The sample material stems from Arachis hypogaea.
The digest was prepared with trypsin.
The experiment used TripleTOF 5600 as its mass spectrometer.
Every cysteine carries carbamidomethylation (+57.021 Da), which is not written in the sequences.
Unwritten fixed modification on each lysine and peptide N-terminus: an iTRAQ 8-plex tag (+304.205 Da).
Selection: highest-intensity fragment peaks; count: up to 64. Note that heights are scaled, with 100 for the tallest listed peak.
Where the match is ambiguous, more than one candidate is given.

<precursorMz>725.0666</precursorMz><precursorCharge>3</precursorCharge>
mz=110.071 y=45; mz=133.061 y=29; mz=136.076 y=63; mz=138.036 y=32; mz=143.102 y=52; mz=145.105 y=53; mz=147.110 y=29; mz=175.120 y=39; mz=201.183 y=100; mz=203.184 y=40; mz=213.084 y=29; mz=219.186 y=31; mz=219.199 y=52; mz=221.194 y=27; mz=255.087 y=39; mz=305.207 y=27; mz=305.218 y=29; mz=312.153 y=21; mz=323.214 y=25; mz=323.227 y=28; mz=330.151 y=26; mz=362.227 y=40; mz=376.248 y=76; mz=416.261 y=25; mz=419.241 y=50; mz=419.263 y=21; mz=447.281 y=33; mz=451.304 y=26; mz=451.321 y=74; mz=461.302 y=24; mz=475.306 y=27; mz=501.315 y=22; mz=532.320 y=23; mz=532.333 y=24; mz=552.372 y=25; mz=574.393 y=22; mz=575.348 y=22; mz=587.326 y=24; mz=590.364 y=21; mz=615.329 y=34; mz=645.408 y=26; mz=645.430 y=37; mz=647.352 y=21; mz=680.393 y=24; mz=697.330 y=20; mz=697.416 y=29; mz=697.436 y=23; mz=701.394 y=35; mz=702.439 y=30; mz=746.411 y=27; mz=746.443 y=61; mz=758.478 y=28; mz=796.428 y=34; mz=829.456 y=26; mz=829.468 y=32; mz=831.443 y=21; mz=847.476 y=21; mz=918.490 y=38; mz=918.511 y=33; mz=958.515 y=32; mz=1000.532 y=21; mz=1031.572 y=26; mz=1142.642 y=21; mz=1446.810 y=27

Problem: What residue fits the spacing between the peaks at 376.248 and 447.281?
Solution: The match is alanine (A): gap 71.033, residue mass 71.037.

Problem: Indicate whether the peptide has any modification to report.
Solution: No, nothing to report.

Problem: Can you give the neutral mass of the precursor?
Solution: It comes to 2172.178 Da, via (m/z − 1.00728) × 3.

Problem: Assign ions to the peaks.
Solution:
- 175.12: y1 +R
- 416.26: y3 +LQ
- 701.39: y6 +GVE
- 1000.53: y9 +AVE
- 376.25: b1 +A
- 447.28: b2 +A
- 575.35: b3 +Q
- 918.49: b7
- 1031.57: b8 +I
- 829.46: b6-H2O

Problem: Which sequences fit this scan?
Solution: AAQQGSAIAAAVEGVELQR (very high)